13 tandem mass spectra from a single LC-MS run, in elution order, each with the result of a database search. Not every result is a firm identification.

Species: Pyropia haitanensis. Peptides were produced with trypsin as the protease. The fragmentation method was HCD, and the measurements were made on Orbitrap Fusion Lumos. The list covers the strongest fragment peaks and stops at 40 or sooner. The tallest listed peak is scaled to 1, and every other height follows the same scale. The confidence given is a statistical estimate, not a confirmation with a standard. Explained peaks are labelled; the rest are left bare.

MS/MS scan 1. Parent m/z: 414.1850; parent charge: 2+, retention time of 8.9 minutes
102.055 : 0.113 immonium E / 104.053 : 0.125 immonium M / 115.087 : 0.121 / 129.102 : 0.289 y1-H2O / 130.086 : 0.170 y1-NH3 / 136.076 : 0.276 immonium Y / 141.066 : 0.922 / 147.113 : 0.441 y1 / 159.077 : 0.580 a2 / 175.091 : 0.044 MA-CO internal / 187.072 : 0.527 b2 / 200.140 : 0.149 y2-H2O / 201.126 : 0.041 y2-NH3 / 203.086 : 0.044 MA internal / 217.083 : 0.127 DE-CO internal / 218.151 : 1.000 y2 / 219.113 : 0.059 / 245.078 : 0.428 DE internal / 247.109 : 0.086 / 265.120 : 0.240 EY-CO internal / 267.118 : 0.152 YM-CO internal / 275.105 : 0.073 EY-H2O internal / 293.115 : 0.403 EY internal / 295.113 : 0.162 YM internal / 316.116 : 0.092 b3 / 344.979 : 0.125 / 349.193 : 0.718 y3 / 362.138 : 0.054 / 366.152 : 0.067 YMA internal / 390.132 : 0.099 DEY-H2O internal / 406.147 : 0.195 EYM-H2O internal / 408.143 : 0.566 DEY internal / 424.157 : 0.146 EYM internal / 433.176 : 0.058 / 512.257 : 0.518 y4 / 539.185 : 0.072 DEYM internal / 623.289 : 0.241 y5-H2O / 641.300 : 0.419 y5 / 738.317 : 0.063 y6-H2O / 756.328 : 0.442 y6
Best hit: ADEYMAK 98%
Elemental formula: C35H54N8O13S | Error: +2.8 ppm | Share of listed intensity explained: 86% | Neutral mass: 826.355 Da | Order not fixed by the main ion series: none

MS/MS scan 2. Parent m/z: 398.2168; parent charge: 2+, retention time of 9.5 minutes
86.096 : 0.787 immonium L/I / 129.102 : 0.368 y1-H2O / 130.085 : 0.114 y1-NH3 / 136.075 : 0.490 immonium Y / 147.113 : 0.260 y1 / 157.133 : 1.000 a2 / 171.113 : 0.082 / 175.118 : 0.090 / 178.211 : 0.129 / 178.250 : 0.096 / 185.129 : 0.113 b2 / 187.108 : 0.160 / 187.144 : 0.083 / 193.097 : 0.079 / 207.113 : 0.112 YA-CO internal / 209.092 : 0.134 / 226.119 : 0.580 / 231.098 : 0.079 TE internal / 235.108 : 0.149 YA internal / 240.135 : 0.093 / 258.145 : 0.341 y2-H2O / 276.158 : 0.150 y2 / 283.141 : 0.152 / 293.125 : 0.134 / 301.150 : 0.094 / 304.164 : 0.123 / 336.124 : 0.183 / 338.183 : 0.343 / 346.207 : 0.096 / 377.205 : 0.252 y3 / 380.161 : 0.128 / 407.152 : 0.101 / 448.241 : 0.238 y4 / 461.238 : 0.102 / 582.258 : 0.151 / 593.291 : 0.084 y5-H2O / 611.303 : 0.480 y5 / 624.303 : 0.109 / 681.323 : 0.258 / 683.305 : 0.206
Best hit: AIYATEK 90%
Elemental formula: C36H58N8O12 | Error: +2.0 ppm | Share of listed intensity explained: 58% | Neutral mass: 794.419 Da | Order not fixed by the main ion series: A1-I2

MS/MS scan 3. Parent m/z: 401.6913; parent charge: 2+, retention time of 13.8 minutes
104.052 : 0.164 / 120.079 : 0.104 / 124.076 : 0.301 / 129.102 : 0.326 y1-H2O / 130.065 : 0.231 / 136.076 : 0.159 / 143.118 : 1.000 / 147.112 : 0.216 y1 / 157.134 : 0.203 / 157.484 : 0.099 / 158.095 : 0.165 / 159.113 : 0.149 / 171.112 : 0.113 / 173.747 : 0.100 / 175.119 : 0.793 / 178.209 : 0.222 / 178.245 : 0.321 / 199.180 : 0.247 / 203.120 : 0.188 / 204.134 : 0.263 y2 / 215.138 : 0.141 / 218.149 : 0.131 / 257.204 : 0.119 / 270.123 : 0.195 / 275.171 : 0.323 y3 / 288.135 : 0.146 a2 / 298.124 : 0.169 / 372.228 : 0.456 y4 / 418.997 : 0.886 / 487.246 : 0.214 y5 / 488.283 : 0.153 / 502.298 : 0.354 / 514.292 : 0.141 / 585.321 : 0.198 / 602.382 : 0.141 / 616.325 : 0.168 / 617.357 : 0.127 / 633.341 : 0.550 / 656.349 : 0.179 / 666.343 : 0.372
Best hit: EWDPAGK 85%; alternatively another sequence or form 15%
Elemental formula: C36H51N9O12 | Error: +2.9 ppm | Share of listed intensity explained: 18% | Neutral mass: 801.368 Da | Order not fixed by the main ion series: E1-W2

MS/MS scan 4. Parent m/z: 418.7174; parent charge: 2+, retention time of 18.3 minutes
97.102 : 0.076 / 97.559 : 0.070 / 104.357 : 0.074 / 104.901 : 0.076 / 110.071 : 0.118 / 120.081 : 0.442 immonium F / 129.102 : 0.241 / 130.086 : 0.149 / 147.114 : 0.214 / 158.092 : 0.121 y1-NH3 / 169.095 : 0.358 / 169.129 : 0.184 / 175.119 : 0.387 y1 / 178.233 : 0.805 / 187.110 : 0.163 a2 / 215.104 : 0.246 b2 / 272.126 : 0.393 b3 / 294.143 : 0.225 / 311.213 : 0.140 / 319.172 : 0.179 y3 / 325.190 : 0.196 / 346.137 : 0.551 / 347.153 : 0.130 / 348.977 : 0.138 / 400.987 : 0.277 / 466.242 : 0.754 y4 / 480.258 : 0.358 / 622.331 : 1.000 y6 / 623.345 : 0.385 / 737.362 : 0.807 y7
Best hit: VDGVFGSR 95%
Elemental formula: C36H57N11O12 | Error: +1.7 ppm | Share of listed intensity explained: 49% | Neutral mass: 835.420 Da | Order not fixed by the main ion series: G6-S7

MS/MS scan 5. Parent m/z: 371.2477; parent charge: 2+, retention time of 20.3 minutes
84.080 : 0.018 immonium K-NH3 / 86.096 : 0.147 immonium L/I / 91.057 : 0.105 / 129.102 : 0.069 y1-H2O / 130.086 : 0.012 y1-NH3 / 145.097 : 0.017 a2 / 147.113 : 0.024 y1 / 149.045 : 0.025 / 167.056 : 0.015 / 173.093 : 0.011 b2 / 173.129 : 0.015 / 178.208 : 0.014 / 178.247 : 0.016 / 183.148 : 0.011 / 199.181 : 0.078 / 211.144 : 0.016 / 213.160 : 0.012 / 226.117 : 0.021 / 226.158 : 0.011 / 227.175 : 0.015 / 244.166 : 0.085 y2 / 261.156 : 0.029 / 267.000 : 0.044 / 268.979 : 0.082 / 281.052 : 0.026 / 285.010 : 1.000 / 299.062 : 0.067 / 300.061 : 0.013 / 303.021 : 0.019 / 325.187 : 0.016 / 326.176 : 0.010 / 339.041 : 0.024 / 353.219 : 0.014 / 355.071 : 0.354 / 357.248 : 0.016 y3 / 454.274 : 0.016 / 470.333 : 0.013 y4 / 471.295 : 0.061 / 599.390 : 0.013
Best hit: ATVILPK 85%; alternatively another sequence or form 15%
Elemental formula: C35H64N8O9 | Error: +1.6 ppm | Share of listed intensity explained: 16% | Neutral mass: 740.481 Da | Order not fixed by the main ion series: A1-T2

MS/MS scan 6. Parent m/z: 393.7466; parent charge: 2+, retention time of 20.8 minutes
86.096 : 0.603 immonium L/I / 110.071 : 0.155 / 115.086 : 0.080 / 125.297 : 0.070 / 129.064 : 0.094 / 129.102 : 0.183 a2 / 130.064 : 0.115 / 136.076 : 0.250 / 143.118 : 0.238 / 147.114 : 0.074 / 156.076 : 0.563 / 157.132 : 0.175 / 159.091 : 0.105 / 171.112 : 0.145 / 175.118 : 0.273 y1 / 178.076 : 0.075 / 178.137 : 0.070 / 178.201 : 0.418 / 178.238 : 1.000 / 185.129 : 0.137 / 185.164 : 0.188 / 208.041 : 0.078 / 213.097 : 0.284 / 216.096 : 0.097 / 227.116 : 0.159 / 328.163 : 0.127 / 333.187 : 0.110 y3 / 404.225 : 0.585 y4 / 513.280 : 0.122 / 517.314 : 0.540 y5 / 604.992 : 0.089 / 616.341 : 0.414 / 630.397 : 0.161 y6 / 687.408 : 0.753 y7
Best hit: VGLLASAR 95%
Elemental formula: C34H63N11O10 | Error: +3.4 ppm | Share of listed intensity explained: 38% | Neutral mass: 785.479 Da | Order not fixed by the main ion series: S6-A7

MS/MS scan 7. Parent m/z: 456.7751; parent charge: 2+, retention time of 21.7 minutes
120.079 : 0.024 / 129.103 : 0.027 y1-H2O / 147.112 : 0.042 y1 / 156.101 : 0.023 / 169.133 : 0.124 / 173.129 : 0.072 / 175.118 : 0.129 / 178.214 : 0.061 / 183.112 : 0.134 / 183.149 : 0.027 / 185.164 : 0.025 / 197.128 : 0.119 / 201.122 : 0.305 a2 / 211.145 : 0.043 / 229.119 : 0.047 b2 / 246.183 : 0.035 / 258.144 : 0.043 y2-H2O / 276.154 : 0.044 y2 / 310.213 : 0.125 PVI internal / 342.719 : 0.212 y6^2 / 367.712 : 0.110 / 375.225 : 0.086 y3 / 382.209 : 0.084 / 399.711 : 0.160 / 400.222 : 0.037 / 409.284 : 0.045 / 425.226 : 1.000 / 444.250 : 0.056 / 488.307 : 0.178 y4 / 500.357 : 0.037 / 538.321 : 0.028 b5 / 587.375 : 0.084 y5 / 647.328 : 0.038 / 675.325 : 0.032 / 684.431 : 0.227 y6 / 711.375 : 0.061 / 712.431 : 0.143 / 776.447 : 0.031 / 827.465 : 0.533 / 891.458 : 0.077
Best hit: EVPVIVEK 95%
Elemental formula: C42H73N9O13 | Error: +3.1 ppm | Share of listed intensity explained: 31% | Neutral mass: 911.536 Da | Order not fixed by the main ion series: E1-V2

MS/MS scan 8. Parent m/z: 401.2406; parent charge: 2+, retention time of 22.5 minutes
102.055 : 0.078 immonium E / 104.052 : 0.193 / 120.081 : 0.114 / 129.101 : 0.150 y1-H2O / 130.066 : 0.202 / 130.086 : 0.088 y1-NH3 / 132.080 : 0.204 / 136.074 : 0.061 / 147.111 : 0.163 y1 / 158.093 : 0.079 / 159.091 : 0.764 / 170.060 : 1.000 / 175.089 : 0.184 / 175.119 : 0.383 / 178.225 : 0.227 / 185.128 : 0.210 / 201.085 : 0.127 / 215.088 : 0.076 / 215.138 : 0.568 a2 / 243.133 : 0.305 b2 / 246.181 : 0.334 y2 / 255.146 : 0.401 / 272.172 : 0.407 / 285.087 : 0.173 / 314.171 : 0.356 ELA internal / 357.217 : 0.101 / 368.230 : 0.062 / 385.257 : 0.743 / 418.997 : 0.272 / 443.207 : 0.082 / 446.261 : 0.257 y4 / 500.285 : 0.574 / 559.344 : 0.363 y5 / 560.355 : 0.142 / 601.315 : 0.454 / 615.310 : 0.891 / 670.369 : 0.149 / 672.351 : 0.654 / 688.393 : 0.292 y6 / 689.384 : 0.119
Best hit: LELAEVK 90%
Elemental formula: C36H64N8O12 | Error: +2.8 ppm | Share of listed intensity explained: 25% | Neutral mass: 800.467 Da | Order not fixed by the main ion series: A4-E5

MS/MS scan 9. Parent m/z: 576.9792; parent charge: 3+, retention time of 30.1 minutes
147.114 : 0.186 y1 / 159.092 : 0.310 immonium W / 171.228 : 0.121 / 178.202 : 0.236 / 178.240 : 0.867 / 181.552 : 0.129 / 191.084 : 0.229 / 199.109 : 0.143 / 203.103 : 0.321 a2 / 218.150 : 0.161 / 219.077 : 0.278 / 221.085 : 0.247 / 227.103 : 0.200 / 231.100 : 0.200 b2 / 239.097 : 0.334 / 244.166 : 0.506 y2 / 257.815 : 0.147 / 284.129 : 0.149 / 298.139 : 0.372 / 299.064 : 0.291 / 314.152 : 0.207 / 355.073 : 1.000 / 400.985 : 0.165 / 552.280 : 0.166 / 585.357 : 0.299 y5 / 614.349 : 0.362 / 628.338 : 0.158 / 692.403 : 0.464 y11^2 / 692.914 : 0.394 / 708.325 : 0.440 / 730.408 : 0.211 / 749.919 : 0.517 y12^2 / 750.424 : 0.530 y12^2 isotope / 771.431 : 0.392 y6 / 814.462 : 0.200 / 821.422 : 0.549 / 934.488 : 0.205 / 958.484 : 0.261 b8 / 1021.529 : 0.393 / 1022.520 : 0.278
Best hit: TEDVRPIFWANRPK 85%; alternatively another sequence or form 15%
Elemental formula: C79H121N23O21 | Error: +2.9 ppm | Share of listed intensity explained: 32% | Neutral mass: 1727.916 Da | Order not fixed by the main ion series: T1-E2, V4-F8, A10-R12

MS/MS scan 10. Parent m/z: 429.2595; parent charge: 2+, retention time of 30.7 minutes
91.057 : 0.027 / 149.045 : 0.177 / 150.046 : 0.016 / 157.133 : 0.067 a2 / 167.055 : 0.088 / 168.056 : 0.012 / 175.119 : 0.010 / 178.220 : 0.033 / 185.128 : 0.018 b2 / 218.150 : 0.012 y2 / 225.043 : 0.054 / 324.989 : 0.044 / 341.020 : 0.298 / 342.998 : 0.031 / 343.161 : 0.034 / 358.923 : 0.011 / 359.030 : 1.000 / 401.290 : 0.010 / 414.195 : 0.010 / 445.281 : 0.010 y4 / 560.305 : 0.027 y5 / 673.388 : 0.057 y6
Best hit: ALLDNLAK 85%; alternatively another sequence or form 15%
Elemental formula: C38H68N10O12 | Error: +3.1 ppm | Share of listed intensity explained: 9% | Neutral mass: 856.504 Da | Order not fixed by the main ion series: A1-L2, N5-L6, A7-K8

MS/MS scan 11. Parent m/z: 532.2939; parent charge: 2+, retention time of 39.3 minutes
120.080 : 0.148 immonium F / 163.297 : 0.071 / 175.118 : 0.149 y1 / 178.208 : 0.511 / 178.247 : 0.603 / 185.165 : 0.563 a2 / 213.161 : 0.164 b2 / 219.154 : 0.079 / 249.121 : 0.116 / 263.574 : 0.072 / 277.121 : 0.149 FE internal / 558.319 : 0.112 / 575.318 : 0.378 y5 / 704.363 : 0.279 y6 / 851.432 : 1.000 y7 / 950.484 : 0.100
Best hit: LVFEALSER 95%
Elemental formula: C48H78N12O15 | Error: +2.1 ppm | Share of listed intensity explained: 63% | Neutral mass: 1062.573 Da | Order not fixed by the main ion series: L1-V2, A5-E8

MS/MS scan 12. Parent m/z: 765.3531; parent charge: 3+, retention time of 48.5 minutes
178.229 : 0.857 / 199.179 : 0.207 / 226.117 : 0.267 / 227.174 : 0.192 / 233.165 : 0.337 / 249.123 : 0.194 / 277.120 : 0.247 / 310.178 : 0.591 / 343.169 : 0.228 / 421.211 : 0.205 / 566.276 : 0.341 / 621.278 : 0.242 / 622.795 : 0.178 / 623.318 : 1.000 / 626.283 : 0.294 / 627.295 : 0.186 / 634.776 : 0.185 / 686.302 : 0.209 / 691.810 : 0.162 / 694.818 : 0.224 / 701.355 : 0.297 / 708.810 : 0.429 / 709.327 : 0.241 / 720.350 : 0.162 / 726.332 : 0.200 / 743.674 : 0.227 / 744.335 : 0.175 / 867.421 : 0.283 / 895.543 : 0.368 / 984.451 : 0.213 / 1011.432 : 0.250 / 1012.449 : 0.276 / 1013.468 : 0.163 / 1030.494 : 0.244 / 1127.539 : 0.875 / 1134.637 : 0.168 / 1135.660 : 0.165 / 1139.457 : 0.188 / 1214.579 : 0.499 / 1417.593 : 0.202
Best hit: none found
Neutral mass: 2293.037 Da

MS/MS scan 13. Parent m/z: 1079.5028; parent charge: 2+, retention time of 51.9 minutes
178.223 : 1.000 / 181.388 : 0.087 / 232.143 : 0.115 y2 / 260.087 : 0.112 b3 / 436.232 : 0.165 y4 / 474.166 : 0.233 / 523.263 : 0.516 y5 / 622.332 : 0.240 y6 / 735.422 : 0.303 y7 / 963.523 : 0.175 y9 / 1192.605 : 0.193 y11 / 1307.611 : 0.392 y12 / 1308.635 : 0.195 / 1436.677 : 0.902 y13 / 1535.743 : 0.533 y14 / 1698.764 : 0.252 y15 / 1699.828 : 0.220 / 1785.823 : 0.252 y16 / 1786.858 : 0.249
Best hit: DGSLSYVEDNDEVLVSGFGR 99%
Elemental formula: C92H140N24O36 | Error: +2.2 ppm | Share of listed intensity explained: 68% | Neutral mass: 2156.991 Da | Order not fixed by the main ion series: D1-S3, N10-D11, E12-V13, G17-F18, G19-R20